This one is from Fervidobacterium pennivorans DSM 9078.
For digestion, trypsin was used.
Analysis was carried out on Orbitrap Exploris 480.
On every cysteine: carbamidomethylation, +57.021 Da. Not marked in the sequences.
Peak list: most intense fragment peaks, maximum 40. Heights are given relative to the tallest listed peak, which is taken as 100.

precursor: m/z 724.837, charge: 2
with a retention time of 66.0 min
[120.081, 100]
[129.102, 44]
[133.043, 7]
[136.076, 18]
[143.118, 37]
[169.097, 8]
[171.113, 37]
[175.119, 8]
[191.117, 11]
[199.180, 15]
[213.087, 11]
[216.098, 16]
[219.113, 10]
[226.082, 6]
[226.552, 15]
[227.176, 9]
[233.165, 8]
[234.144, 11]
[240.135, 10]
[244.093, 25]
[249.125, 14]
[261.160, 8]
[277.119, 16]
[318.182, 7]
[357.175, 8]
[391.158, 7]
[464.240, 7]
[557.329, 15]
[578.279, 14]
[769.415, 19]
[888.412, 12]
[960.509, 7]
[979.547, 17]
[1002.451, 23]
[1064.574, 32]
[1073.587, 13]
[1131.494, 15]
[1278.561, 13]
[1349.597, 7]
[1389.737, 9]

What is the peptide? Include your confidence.
  VAFENYFNTEKS (high, 99%)

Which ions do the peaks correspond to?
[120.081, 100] [immonium F]
[129.102, 44] [n/a]
[133.043, 7] [n/a]
[136.076, 18] [immonium Y]
[143.118, 37] [a2+]
[169.097, 8] [n/a]
[171.113, 37] [b2+]
[175.119, 8] [n/a]
[191.117, 11] [int(AF-CO)]
[199.180, 15] [n/a]
[213.087, 11] [n/a]
[216.098, 16] [int(NT)]
[219.113, 10] [int(AF)]
[226.082, 6] [int(EN-H2O)]
[226.552, 15] [n/a]
[227.176, 9] [n/a]
[233.165, 8] [n/a]
[234.144, 11] [y2+]
[240.135, 10] [n/a]
[244.093, 25] [int(EN)]
[249.125, 14] [int(FE-CO)]
[261.160, 8] [n/a]
[277.119, 16] [int(FE)]
[318.182, 7] [b3+]
[357.175, 8] [n/a]
[391.158, 7] [int(FEN)]
[464.240, 7] [y4+]
[557.329, 15] [n/a]
[578.279, 14] [y5+]
[769.415, 19] [n/a]
[888.412, 12] [y7+]
[960.509, 7] [n/a]
[979.547, 17] [n/a]
[1002.451, 23] [y8+]
[1064.574, 32] [n/a]
[1073.587, 13] [n/a]
[1131.494, 15] [y9+]
[1278.561, 13] [y10+]
[1349.597, 7] [y11+]
[1389.737, 9] [n/a]

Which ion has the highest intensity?
That peak, m/z 120.081, is immonium F: the immonium ion of phenylalanine.

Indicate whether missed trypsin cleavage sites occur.
Uncut after K11; total 1.

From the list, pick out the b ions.
b2 and b3.

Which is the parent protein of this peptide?
Prepilin-type N-terminal cleavage/methylation domain-containing protein (Ferpe_0619, H9UB55), residues 49 to 60.